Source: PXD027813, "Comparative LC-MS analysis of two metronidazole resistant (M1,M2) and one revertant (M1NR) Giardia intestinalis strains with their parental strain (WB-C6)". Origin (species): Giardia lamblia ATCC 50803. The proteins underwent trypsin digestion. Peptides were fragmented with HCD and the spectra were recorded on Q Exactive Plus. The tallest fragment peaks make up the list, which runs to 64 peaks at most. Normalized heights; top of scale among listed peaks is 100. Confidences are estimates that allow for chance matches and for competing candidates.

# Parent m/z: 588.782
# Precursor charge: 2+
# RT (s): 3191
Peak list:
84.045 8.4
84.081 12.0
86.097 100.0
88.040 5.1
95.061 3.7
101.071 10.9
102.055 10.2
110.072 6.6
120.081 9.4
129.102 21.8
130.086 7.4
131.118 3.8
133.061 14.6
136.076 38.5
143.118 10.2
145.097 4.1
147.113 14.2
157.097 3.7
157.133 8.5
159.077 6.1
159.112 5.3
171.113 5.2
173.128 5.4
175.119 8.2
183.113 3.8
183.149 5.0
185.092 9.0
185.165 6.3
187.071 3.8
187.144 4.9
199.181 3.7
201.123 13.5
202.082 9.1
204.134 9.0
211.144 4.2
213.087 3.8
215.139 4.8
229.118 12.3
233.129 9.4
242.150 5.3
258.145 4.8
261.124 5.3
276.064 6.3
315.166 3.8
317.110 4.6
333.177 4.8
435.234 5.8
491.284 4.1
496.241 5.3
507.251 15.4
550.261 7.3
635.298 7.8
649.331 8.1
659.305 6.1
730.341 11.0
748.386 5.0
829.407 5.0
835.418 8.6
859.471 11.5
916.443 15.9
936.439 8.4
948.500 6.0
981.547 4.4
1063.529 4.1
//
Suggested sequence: YPSVAYYEGK
Chance of being right: 0.95
Other contenders: none
Calculated monoisotopic mass: 1175.5499 Da; Backbone bonds with an ion: 9 of 9; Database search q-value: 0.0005; Precursor neutral mass: 1175.549 Da; Order not fixed by the main ion series: none
Fragment ions:
y1: 147.113
y2: 204.134
y3: 333.177
y4: 496.241
y5: 659.305
y6: 730.341
y7: 829.407
y8: 916.443
y9++: 507.251
b2: 261.124
y1-H2O: 129.102
y1-NH3: 130.086
y3-H2O: 315.166
a2: 233.129
internal SVA: 258.145
immonium E-H2O: 84.045
immonium K-NH3: 84.081
immonium E: 102.055
immonium Y: 136.076
Looks chimeric with: SNDPLVDYPR (2+), giving y1 175.119, b2 202.082, b3 317.110, y3 435.234, y4 550.261, y5 649.331, y7 859.471